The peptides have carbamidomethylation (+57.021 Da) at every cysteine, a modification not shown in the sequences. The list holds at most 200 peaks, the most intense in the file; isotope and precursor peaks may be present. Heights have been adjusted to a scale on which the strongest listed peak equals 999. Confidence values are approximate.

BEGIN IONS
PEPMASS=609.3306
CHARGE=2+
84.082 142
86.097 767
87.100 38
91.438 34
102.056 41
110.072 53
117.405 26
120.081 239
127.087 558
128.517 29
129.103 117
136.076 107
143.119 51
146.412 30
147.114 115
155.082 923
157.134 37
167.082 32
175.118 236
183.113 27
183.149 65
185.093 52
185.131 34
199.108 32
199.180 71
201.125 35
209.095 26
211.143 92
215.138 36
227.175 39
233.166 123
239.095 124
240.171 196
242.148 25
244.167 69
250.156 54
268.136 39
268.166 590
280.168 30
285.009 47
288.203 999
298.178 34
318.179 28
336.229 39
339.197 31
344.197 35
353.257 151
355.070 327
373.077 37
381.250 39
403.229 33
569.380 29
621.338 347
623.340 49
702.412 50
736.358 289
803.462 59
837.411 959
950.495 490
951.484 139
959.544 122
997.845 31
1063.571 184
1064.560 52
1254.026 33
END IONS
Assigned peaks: y1 +R at 175.118, y2 +I at 288.203, y3 +D at 403.229, y5 +AF at 621.338, y6 +D at 736.358, y7 +T at 837.411, y8 +L at 950.495, y9 +L at 1063.571, b2 +GP at 155.082, b3 +L at 268.166, b4 +L at 381.250, b3-H2O at 250.156, a2 at 127.087, a3 at 240.171, a4 at 353.257, int. PL-CO at 183.149, int. LL-CO at 199.180, int. PL at 211.143, int. LT at 215.138, int. LL at 227.175, imm L/I at 86.097, imm F at 120.081, imm L/I M+1 at 87.100
Ranking: {"GPLLTDAFDIR": "99%"}
Precursor error: +1.2 ppm; Explained intensity: 74%; Backbone bonds with an ion: 8 of 10; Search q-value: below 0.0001; Precursor neutral mass: 1216.647 Da

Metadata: Taxonomy: Verticillium dahliae JR2. Experimental condition: strain: JR2; material: mycelium; medium: potato dextrose medium; time: 72 h growth; extract: GFP-Trap affinity pull-down. Digestion enzyme: trypsin. Instrument: Q Exactive HF. Peaks come from MaxQuant's processed lists, in which most multiply charged fragments are given as 1+.